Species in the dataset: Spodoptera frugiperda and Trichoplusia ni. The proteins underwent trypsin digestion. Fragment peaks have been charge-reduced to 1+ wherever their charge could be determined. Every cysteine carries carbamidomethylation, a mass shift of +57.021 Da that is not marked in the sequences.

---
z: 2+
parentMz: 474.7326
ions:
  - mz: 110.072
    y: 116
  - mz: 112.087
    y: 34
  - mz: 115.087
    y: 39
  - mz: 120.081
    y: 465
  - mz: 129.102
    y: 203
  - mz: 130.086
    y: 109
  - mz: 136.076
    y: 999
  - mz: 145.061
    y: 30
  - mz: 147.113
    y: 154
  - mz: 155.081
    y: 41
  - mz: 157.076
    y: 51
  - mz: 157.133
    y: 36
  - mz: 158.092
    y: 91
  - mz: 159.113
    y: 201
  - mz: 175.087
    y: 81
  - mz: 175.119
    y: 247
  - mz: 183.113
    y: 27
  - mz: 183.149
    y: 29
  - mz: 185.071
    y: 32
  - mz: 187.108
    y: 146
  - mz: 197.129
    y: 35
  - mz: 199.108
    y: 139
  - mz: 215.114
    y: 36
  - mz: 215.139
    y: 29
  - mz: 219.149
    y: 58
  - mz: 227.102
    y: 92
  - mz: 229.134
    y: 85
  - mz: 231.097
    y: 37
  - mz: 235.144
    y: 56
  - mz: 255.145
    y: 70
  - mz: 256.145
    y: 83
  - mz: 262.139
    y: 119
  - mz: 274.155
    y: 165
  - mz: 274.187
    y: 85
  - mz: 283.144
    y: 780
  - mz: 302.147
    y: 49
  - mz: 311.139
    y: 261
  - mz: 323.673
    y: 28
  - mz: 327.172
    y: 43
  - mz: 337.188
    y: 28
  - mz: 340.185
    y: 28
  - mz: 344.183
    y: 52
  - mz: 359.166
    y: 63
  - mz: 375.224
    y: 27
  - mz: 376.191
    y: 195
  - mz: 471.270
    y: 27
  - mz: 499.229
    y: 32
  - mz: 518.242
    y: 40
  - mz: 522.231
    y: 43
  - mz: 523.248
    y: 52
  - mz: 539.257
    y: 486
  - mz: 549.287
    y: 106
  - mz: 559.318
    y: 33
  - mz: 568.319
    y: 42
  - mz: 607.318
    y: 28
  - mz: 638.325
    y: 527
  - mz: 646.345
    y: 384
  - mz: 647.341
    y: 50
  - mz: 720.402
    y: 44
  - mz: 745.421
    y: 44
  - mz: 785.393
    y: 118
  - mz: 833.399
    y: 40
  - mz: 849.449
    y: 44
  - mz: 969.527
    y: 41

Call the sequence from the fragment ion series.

Precursor at m/z 474.7326 and 2+, hence neutral mass 947.451 Da.

The y series is read from the C-terminus and starts from water plus a proton (19.018):
y1 175.119: +156.101 = R
y ion 376.191: +201.072 = a gap that may be N + S (this step gives no order)
y ion 539.257: +163.066 = Y
y ion 638.325: +99.068 = V
y ion 785.393: +147.068 = F
The last y ion falls 163.06 short of MH+, which corresponds to Y

So far the sequence reads YFVY<201.072>R, with masses in place of the unread parts.

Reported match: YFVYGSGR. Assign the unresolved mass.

Gap 201.072 -> GSG (201.075)
The whole peptide comes to 947.450 Da, against 947.451 measured.

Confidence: 99%
Assigned peaks: 175.12 -> y1, 376.19 -> y4, 539.26 -> y5, 638.33 -> y6, 785.39 -> y7, 311.14 -> b2, 158.09 -> y1-NH3, 215.11 -> y2-NH3, 302.15 -> y3-NH3, 359.17 -> y4-NH3, 522.23 -> y5-NH3, 283.14 -> a2, 145.06 -> internal GS, 112.09 -> imm R-NH3, 120.08 -> imm F, 136.08 -> imm Y